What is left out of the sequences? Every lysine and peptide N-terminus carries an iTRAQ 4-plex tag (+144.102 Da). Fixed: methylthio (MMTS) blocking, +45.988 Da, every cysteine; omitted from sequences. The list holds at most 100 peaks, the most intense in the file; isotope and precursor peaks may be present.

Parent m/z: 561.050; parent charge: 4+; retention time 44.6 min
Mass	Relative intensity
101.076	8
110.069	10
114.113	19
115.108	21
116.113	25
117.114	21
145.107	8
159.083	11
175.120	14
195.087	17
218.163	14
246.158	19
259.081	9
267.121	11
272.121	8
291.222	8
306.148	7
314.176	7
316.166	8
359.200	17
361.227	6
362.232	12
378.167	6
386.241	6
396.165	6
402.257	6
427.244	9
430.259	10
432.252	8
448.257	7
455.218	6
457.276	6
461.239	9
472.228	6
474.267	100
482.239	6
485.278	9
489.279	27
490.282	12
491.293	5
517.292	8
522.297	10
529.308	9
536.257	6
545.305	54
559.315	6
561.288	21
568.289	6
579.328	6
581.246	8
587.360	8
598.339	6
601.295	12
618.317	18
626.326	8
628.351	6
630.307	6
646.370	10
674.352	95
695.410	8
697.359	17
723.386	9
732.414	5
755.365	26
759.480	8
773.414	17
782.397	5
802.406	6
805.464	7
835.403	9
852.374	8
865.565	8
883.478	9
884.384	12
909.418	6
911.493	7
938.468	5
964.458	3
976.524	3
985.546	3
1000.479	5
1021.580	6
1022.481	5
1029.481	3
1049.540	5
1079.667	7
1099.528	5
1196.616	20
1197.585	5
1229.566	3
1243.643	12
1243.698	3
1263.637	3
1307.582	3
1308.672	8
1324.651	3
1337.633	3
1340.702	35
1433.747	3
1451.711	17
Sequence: TIDAEVQPSKEHETVNR (0.99)
Chemical formula: C89[13C]6H157N27[15N]2O33
Share of listed intensity explained: 51%
Bonds covered: 11 of 16
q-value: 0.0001
Species: Acidithiobacillus ferrooxidans
Measured neutral mass: 2240.171 Da
Stretches of unproven order: I2-D3, S9-E11, T14-N16
Peaks accounted for:
110.069,imm. H
114.113,reporter ion
115.108,reporter ion
116.113,reporter ion
117.114,reporter ion
175.120,y1
218.163,a1
246.158,b1
474.267,b3
489.279,y4
490.282,y4 isotope
545.305,b4
601.295,y5-NH3
618.317,y5
674.352,b5
723.386,int. PSKEH
755.365,y6
773.414,b6
883.478,b7-H2O
1243.643,y9
1340.702,y10
1451.711,y11-NH3

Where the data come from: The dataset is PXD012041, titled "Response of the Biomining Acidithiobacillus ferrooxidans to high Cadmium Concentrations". Species of origin: Acidithiobacillus ferrooxidans ATCC 53993. Sample details: strain: ATCC 53993; material: cells; itraq mix: control (114), adapted to 100 mM CdSO4 (115), 60 min shock in 75 mM CdSO4 (116). Enzyme used for proteolysis: trypsin. What were the spectra measured on? TripleTOF 5600.